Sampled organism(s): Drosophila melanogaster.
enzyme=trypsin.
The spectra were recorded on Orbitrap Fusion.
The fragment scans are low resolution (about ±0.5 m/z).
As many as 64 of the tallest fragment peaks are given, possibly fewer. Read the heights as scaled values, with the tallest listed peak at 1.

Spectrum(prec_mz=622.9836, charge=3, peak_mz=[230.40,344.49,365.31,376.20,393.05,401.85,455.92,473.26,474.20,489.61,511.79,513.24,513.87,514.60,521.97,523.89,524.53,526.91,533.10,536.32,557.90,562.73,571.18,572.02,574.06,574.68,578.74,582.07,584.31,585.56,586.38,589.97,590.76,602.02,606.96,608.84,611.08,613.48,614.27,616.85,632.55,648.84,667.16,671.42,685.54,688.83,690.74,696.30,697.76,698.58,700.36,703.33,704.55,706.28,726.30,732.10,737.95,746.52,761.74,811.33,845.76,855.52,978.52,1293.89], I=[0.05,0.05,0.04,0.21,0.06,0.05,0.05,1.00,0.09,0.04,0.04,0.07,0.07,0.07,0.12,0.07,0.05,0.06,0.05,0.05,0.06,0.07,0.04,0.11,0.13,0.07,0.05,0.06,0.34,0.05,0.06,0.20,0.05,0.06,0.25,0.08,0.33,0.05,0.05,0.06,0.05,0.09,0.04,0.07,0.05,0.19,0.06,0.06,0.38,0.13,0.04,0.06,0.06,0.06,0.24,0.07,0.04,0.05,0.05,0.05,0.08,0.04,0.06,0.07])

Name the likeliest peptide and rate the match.
  [TMT6plex]-DLQGT[Phospho]PGSNNTPK[TMT6plex]	strong, 95%

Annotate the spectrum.
mz,ion
376.20,y1+
473.26,y2+
574.06,y3+
521.97,y8++
761.74,y12++
586.38,b3+
978.52,b7+
697.76,b11++
746.52,b12++
671.42,y4-NH3+
726.30,b5-H3PO4+
648.84,b11-H3PO4++
688.83,b11-H2O++
474.20,y2+ 13C

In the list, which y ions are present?
y1, y2, y3, y8 and y12.

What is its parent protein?
RE52507p (Incenp, Q8IGP7), residues 494 to 506.

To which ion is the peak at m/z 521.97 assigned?
Peak m/z 521.97 -> y8++: the last 8 residues (PGSNNTPK), charge 2+.